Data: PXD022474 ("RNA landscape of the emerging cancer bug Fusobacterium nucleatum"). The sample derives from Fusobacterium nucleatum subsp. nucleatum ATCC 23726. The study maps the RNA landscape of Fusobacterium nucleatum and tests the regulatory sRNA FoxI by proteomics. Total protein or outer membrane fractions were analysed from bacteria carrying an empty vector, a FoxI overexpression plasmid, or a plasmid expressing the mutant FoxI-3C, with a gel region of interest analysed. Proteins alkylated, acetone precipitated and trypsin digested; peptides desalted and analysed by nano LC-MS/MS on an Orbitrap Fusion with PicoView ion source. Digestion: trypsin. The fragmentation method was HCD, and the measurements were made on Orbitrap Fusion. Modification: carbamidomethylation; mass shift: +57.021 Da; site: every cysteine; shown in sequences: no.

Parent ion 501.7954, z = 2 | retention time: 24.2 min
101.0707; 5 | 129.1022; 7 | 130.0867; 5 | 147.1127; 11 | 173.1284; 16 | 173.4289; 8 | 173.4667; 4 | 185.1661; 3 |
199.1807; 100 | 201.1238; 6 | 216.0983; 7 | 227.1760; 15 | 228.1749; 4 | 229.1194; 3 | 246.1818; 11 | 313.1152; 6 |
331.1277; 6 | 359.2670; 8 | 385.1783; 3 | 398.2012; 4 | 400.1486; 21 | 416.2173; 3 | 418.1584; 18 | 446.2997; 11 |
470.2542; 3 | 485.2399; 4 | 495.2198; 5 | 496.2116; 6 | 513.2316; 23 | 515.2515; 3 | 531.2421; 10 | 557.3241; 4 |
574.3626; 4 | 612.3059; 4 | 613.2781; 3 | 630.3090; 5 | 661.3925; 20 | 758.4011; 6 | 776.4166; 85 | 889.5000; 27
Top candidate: IIDSQSLVK, probability 99%
Chemical formula: C44H79N11O15 | Monoisotopic mass: 1001.5757 Da | Error: +0.5 ppm | Bonds covered: 8 of 8 | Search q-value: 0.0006 | Protein match: Glucose-1-phosphate adenylyltransferase (glgC, Q8RF63) | Taxon: Fusobacterium nucleatum | Order taken from the database: none
Assignments:
101.0707; 5 <Q immonium> | 129.1022; 7 <y_1-H2O> | 130.0867; 5 <y_1-NH3> | 147.1127; 11 <y_1> | 173.1284; 16 <int(SL-CO)> | 173.4289; 8 <?> | 173.4667; 4 <?> | 185.1661; 3 <?> |
199.1807; 100 <a_2> | 201.1238; 6 <int(SL)> | 216.0983; 7 <int(SQ)> | 227.1760; 15 <b_2> | 228.1749; 4 <?> | 229.1194; 3 <int(ID)> | 246.1818; 11 <y_2> | 313.1152; 6 <int(DSQ-H2O)> |
331.1277; 6 <int(DSQ)> | 359.2670; 8 <y_3> | 385.1783; 3 <?> | 398.2012; 4 <?> | 400.1486; 21 <?> | 416.2173; 3 <int(SQSL)> | 418.1584; 18 <int(DSQS)> | 446.2997; 11 <y_4> |
470.2542; 3 <?> | 485.2399; 4 <?> | 495.2198; 5 <?> | 496.2116; 6 <?> | 513.2316; 23 <?> | 515.2515; 3 <?> | 531.2421; 10 <?> | 557.3241; 4 <y_5-NH3> |
574.3626; 4 <y_5> | 612.3059; 4 <?> | 613.2781; 3 <?> | 630.3090; 5 <?> | 661.3925; 20 <y_6> | 758.4011; 6 <y_7-H2O> | 776.4166; 85 <y_7> | 889.5000; 27 <y_8>